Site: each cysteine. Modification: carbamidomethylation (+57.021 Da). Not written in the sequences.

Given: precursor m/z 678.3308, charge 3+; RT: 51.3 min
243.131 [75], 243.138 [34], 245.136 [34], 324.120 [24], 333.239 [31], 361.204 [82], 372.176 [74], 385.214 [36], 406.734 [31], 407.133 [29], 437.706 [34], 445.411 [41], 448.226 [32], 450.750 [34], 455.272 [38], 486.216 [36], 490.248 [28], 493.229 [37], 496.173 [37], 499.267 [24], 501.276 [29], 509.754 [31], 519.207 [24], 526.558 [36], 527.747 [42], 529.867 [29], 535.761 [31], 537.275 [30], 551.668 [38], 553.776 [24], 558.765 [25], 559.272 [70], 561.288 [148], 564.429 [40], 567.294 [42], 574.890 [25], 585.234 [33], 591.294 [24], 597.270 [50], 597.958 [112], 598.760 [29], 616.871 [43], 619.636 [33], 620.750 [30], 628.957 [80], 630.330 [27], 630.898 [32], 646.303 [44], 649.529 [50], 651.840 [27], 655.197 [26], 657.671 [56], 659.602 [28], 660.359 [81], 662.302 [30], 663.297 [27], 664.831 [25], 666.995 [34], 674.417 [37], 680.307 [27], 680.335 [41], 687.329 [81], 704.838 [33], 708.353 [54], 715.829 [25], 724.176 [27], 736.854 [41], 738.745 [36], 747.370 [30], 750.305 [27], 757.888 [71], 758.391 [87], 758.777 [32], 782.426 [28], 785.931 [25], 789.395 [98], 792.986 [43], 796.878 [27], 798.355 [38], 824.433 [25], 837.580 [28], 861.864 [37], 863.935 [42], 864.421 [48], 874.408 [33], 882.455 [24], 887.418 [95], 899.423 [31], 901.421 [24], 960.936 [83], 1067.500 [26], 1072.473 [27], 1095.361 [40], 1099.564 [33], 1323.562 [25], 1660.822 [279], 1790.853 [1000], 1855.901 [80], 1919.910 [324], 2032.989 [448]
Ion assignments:
| m/z | ion |
|---|---|
| 361.204 | y3+ |
| 490.248 | y4+ |
| 561.288 | y5+ |
| 660.359 | y6+ |
| 789.395 | y7+ |
| 708.353 | y12++ |
| 757.888 | y13++ |
| 1790.853 | y15+ |
| 1919.910 | y16+ |
| 243.131 | b2+ |
| 372.176 | b3+ |
| 519.207 | b4+ |
| 558.765 | b9++ |
| 687.329 | b11++ |
| 736.854 | b12++ |
| 887.418 | y15-NH3++ |
| 1855.901 | y16-CH4SO+ |
| 385.214 | RLD internal |
| 486.216 | LDQE internal |
| 758.391 | y13++ isotope |
What it could be:
1. LEEM[+15.9949]VNRLDQEVAEVDK, firm
Formula: C84H141N23O33S; Monoisotopic mass: 2031.9783 Da; Precursor mass error: -3.8 ppm; Bond coverage: 11 of 16; Protein match: Tumor susceptibility 101 (TSG101, A0AAA9SNC1); Position in protein: 271-287; Neutral mass: 2031.971 Da; Stretches of unproven order: N6-D9, V15-K17

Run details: Source organism: Bos taurus. Experimental condition: strain: Holstein (donor dams); material: pooled embryos; setting: developed in vivo; time: blastocyst. Digestion protease: trypsin. Spectra were acquired on timsTOF Pro.